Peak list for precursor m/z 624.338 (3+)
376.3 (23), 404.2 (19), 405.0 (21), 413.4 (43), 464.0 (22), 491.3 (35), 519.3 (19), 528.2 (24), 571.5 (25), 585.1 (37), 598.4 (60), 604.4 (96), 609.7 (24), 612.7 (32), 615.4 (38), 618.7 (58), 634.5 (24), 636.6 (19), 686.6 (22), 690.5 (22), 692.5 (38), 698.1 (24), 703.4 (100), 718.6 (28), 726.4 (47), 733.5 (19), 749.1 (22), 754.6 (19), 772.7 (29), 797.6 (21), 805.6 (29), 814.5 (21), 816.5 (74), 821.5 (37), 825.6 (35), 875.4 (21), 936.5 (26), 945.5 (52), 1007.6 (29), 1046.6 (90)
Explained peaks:
y3 376.3
y4 491.3
y5 604.4
y6 703.4
y7 816.5
y8 945.5
y9 1046.6
b5 598.4
b6 726.4
b7 825.6
b7 2+ 413.4
b8 2+ 464.0
b9 2+ 528.2
b10 2+ 585.1
b11 2+ 634.5
b14 2+ 805.6
b9-H2O 2+ 519.3
a7 797.6
prec-H2O 3+ 618.7
Assignment: NRTPEKVTELVLDNSR [99%]
Chemical formula: C78H135N25O28; Calculated monoisotopic mass: 1869.9908 Da; Share of listed intensity explained: 62%; Source protein: Acidic leucine-rich nuclear phosphoprotein 32 family member (ANP32E, A0A6J0U6F7); Location: 13-28; Observed mass: 1869.992 Da; Residues the ladder does not order: N1-E5, S15-R16

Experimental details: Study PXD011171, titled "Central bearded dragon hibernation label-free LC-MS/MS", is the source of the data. In terms of species, the sample is from Pogona vitticeps. For digestion, trypsin was used. The mass spectrometer was Orbitrap Fusion Lumos. MS2 resolution: low (0.5 m/z tolerance).